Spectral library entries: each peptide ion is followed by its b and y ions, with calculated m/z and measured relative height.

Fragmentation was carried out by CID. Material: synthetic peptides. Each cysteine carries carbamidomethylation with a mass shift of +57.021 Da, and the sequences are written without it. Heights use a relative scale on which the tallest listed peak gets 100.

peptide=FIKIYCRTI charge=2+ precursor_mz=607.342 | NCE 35
m/z 233.150 intensiteit 15 "y2"
m/z 261.160 intensiteit 5 "b2"
m/z 275.144 intensiteit 1 "y4 2+"
m/z 333.205 intensiteit 1 "b5 2+"
m/z 389.251 intensiteit 10 "y3"
m/z 389.255 intensiteit 10 "b3"
m/z 413.218 intensiteit 1 "y6 2+"
m/z 413.220 intensiteit 1 "b6 2+"
m/z 477.266 intensiteit 100 "y7 2+"
m/z 491.271 intensiteit 5 "b7 2+"
m/z 502.339 intensiteit 30 "b4"
m/z 533.807 intensiteit 9 "y8 2+"
m/z 541.794 intensiteit 13 "b8 2+"
m/z 549.281 intensiteit 13 "y4"
m/z 665.402 intensiteit 4 "b5"
m/z 712.345 intensiteit 73 "y5"
m/z 825.429 intensiteit 60 "y6"
m/z 825.433 intensiteit 60 "b6"
m/z 953.524 intensiteit 24 "y7"
m/z 981.534 intensiteit 1 "b7"
m/z 1066.608 intensiteit 1 "y8"
m/z 1082.582 intensiteit 1 "b8"

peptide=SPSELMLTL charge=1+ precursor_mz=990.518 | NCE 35
m/z 346.234 intensiteit 1 "y3"
m/z 401.167 intensiteit 3 "b4"
m/z 477.274 intensiteit 1 "y4"
m/z 514.251 intensiteit 15 "b5"
m/z 590.358 intensiteit 3 "y5"
m/z 645.291 intensiteit 40 "b6"
m/z 719.401 intensiteit 4 "y6"
m/z 758.375 intensiteit 100 "b7"
m/z 806.433 intensiteit 3 "y7"
m/z 859.423 intensiteit 86 "b8"
m/z 903.486 intensiteit 1 "y8"

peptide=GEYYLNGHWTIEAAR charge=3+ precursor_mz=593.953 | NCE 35
m/z 175.119 intensiteit 1 "y1"
m/z 187.071 intensiteit 3 "b2"
m/z 223.622 intensiteit 1 "y4 2+"
m/z 246.156 intensiteit 1 "y2"
m/z 280.164 intensiteit 1 "y5 2+"
m/z 317.193 intensiteit 3 "y3"
m/z 350.135 intensiteit 6 "b3"
m/z 423.727 intensiteit 1 "y7 2+"
m/z 446.236 intensiteit 15 "y4"
m/z 467.706 intensiteit 1 "b8 2+"
m/z 492.257 intensiteit 2 "y8 2+"
m/z 513.198 intensiteit 5 "b4"
m/z 520.767 intensiteit 8 "y9 2+"
m/z 559.320 intensiteit 10 "y5"
m/z 560.746 intensiteit 4 "b9 2+"
m/z 577.789 intensiteit 29 "y10 2+"
m/z 611.270 intensiteit 9 "b10 2+"
m/z 626.282 intensiteit 6 "b5"
m/z 634.331 intensiteit 36 "y11 2+"
m/z 660.367 intensiteit 5 "y6"
m/z 667.812 intensiteit 12 "b11 2+"
m/z 715.862 intensiteit 50 "y12 2+"
m/z 732.333 intensiteit 6 "b12 2+"
m/z 740.325 intensiteit 2 "b6"
m/z 767.852 intensiteit 2 "b13 2+"
m/z 797.346 intensiteit 100 "b7"
m/z 797.394 intensiteit 100 "y13 2+"
m/z 803.370 intensiteit 1 "b14 2+"
m/z 846.447 intensiteit 1 "y7"
m/z 934.405 intensiteit 1 "b8"
m/z 983.506 intensiteit 1 "y8"
m/z 1040.527 intensiteit 1 "y9"
m/z 1120.485 intensiteit 1 "b9"
m/z 1154.570 intensiteit 1 "y10"
m/z 1221.532 intensiteit 1 "b10"
m/z 1334.616 intensiteit 1 "b11"

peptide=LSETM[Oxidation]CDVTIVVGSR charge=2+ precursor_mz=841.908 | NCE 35
m/z 262.151 intensiteit 5 "y2"
m/z 319.172 intensiteit 40 "y3"
m/z 330.166 intensiteit 7 "b3"
m/z 366.224 intensiteit 4 "y7 2+"
m/z 418.241 intensiteit 55 "y4"
m/z 431.214 intensiteit 8 "b4"
m/z 473.272 intensiteit 15 "y9 2+"
m/z 517.309 intensiteit 100 "y5"
m/z 553.287 intensiteit 6 "y10 2+"
m/z 578.249 intensiteit 14 "b5"
m/z 626.805 intensiteit 6 "y11 2+"
m/z 630.393 intensiteit 32 "y6"
m/z 677.329 intensiteit 46 "y12 2+"
m/z 731.441 intensiteit 74 "y7"
m/z 738.280 intensiteit 27 "b6"
m/z 741.850 intensiteit 49 "y13 2+"
m/z 785.366 intensiteit 27 "y14 2+"
m/z 830.509 intensiteit 22 "y8"
m/z 853.307 intensiteit 15 "b7"
m/z 945.536 intensiteit 34 "y9"
m/z 952.375 intensiteit 22 "b8"
m/z 1053.423 intensiteit 11 "b9"
m/z 1105.567 intensiteit 50 "y10"
m/z 1166.507 intensiteit 20 "b10"
m/z 1252.602 intensiteit 23 "y11"
m/z 1265.575 intensiteit 24 "b11"
m/z 1353.650 intensiteit 13 "y12"
m/z 1364.644 intensiteit 25 "b12"
m/z 1421.665 intensiteit 4 "b13"
m/z 1482.693 intensiteit 2 "y13"
m/z 1508.697 intensiteit 10 "b14"
m/z 1569.725 intensiteit 1 "y14"

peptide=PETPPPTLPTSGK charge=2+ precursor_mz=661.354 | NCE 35
m/z 204.134 intensiteit 1 "y2"
m/z 227.103 intensiteit 14 "b2"
m/z 291.166 intensiteit 1 "y3"
m/z 328.150 intensiteit 38 "b3"
m/z 392.214 intensiteit 1 "y4"
m/z 400.729 intensiteit 2 "y8 2+"
m/z 425.203 intensiteit 1 "b4"
m/z 449.256 intensiteit 15 "y9 2+"
m/z 489.267 intensiteit 14 "y5"
m/z 497.782 intensiteit 58 "y10 2+"
m/z 522.256 intensiteit 1 "b5"
m/z 548.306 intensiteit 36 "y11 2+"
m/z 602.351 intensiteit 2 "y6"
m/z 612.827 intensiteit 1 "y12 2+"
m/z 619.309 intensiteit 1 "b6"
m/z 703.398 intensiteit 1 "y7"
m/z 720.356 intensiteit 1 "b7"
m/z 800.451 intensiteit 9 "y8"
m/z 833.440 intensiteit 7 "b8"
m/z 897.504 intensiteit 26 "y9"
m/z 930.493 intensiteit 1 "b9"
m/z 994.557 intensiteit 100 "y10"
m/z 1031.541 intensiteit 1 "b10"
m/z 1095.604 intensiteit 26 "y11"
m/z 1118.573 intensiteit 1 "b11"
m/z 1175.594 intensiteit 1 "b12"
m/z 1224.647 intensiteit 1 "y12"

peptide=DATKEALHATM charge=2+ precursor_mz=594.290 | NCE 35
m/z 187.071 intensiteit 5 "b2"
m/z 251.106 intensiteit 22 "y2"
m/z 273.132 intensiteit 1 "b5 2+"
m/z 286.647 intensiteit 1 "y5 2+"
m/z 288.119 intensiteit 10 "b3"
m/z 322.143 intensiteit 10 "y3"
m/z 322.165 intensiteit 10 "y6 2+"
m/z 365.193 intensiteit 1 "b7 2+"
m/z 386.687 intensiteit 1 "y7 2+"
m/z 416.214 intensiteit 5 "b4"
m/z 433.722 intensiteit 100 "b8 2+"
m/z 450.734 intensiteit 5 "y8 2+"
m/z 459.202 intensiteit 32 "y4"
m/z 501.258 intensiteit 18 "y9 2+"
m/z 536.776 intensiteit 46 "y10 2+"
m/z 545.257 intensiteit 13 "b5"
m/z 572.286 intensiteit 20 "y5"
m/z 616.294 intensiteit 14 "b6"
m/z 643.323 intensiteit 12 "y6"
m/z 729.378 intensiteit 50 "b7"
m/z 772.366 intensiteit 26 "y7"
m/z 866.437 intensiteit 53 "b8"
m/z 900.461 intensiteit 13 "y8"
m/z 937.474 intensiteit 40 "b9"
m/z 1001.508 intensiteit 6 "y9"
m/z 1038.521 intensiteit 4 "b10"
m/z 1072.546 intensiteit 1 "y10"

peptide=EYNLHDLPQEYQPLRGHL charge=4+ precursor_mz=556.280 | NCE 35
m/z 199.127 intensiteit 1 "y5 3+"
m/z 269.161 intensiteit 1 "y2"
m/z 274.164 intensiteit 1 "y7 3+"
m/z 293.113 intensiteit 1 "b2"
m/z 298.187 intensiteit 1 "y5 2+"
m/z 326.182 intensiteit 1 "y3"
m/z 328.519 intensiteit 1 "y8 3+"
m/z 329.153 intensiteit 1 "b5 2+"
m/z 346.714 intensiteit 2 "y6 2+"
m/z 371.533 intensiteit 1 "y9 3+"
m/z 386.667 intensiteit 1 "b6 2+"
m/z 410.743 intensiteit 1 "y7 2+"
m/z 414.219 intensiteit 1 "y10 3+"
m/z 443.209 intensiteit 1 "b7 2+"
m/z 446.570 intensiteit 100 "y11 3+"
m/z 482.283 intensiteit 2 "y4"
m/z 484.265 intensiteit 1 "y12 3+"
m/z 491.735 intensiteit 3 "b8 2+"
m/z 492.275 intensiteit 6 "y8 2+"
m/z 520.240 intensiteit 1 "b4"
m/z 522.607 intensiteit 1 "y13 3+"
m/z 568.294 intensiteit 3 "y14 3+"
m/z 595.367 intensiteit 1 "y5"
m/z 605.988 intensiteit 2 "y15 3+"
m/z 620.825 intensiteit 11 "y10 2+"
m/z 651.987 intensiteit 2 "b16 3+"
m/z 657.299 intensiteit 1 "b5"
m/z 669.352 intensiteit 25 "y11 2+"
m/z 692.420 intensiteit 3 "y6"
m/z 697.673 intensiteit 1 "b17 3+"
m/z 698.357 intensiteit 1 "y17 3+"
m/z 701.817 intensiteit 1 "b11 2+"
m/z 765.847 intensiteit 1 "b12 2+"
m/z 772.326 intensiteit 1 "b6"
m/z 783.407 intensiteit 1 "y13 2+"
m/z 814.373 intensiteit 1 "b13 2+"
m/z 820.479 intensiteit 1 "y7"
m/z 870.915 intensiteit 1 "b14 2+"
m/z 885.410 intensiteit 1 "b7"
m/z 908.479 intensiteit 1 "y15 2+"
m/z 948.966 intensiteit 1 "b15 2+"
m/z 965.500 intensiteit 1 "y16 2+"
m/z 982.463 intensiteit 1 "b8"
m/z 1110.521 intensiteit 1 "b9"
m/z 1112.585 intensiteit 1 "y9"